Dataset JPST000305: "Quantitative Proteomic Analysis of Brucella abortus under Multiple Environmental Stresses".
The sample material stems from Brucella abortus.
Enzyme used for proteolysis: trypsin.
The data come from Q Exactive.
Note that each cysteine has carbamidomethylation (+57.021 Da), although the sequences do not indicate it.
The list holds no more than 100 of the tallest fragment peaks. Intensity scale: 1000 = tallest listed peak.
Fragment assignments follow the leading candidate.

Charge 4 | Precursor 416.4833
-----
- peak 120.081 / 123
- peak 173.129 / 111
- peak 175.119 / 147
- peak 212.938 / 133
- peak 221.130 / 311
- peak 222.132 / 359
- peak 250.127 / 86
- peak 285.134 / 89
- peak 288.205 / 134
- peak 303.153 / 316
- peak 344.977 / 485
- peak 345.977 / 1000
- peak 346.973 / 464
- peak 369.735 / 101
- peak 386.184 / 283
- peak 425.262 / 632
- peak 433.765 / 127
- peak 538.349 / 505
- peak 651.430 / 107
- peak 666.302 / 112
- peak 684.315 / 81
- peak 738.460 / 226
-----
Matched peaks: 120.08 -> immonium F | 175.12 -> y1 | 221.13 -> a2 | 285.13 -> FH internal | 288.21 -> y2 | 369.74 -> y6++ | 386.18 -> b3 | 425.26 -> y3 | 433.77 -> y8++ | 538.35 -> y4 | 651.43 -> y5 | 666.30 -> b7-H2O | 684.32 -> b7 | 738.46 -> y6
Top hit: TFHPGGSLGASLIHIR
Match confidence: near certain, 99%
Runners-up: none close
Modified residues: none; Molecular formula: C75H119N23O20; Mass error: +2.4 ppm; Bond coverage: 9 of 15; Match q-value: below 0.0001; Order not fixed by the main ion series: T1-H3, P4-S7, G9-A10